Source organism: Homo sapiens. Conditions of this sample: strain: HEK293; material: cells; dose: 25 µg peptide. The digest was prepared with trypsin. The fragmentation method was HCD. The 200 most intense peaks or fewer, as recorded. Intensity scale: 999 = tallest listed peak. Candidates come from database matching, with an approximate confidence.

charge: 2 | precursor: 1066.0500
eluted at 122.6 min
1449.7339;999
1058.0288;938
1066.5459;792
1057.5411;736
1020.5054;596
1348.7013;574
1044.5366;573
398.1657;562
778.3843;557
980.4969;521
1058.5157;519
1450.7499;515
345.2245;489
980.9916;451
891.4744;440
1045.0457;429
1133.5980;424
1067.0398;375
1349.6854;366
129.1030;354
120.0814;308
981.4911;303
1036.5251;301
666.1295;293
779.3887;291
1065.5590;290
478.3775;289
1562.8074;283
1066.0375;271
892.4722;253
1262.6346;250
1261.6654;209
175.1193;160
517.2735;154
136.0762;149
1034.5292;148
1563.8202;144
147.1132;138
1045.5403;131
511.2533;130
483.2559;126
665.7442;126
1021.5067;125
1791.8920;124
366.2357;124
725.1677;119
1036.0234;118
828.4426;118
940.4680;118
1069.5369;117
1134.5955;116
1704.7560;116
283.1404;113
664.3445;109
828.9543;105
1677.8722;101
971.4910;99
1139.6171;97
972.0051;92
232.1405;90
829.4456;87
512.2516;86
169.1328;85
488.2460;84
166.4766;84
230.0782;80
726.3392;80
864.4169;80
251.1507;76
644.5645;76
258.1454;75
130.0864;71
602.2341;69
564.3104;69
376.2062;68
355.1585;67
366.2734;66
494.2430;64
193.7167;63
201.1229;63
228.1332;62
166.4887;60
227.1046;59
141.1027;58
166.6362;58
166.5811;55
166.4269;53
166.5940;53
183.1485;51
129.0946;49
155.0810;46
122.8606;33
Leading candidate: (carb)-KPANDITSQLEINFGDLGR
Confidence: 99%
Mods: carbamylation on the N-terminus
Chemical formula: C91H147N27O32
Bonds covered: 16 of 18
From protein: SERPINE1 mRNA-binding protein 1 (SERBP1, Q8NC51)
Species: Homo sapiens
Precursor neutral mass: 2130.085 Da
Order not fixed by the main ion series: P2-A3, G15-D16
Matched peaks: y13 (1449.7339), p-NH3++ (1057.5411), y9 (1020.5054), y12 (1348.7013), int. PAND (398.1657), y7 (778.3843), y18++ (980.4969), y3 (345.2245), y18++ isotope (980.9916), y8 (891.4744), y10 (1133.5980), F immonium (120.0814), y18++ 2nd isotope (981.4911), y7 isotope (779.3887), y14 (1562.8074), y8 isotope (892.4722), y11 (1261.6654), y1 (175.1193), y5 (517.2735), y14 isotope (1563.8202), int. PANDI (511.2533), y9 isotope (1021.5067), y16 (1791.8920), y10 isotope (1134.5955), int. PAN (283.1404), y6 (664.3445), y15 (1677.8722), y18-H2O++ (971.4910), y2 (232.1405), int. PANDI isotope (512.2516), int. ND (230.0782), b2-H2O (251.1507), int. IN (228.1332)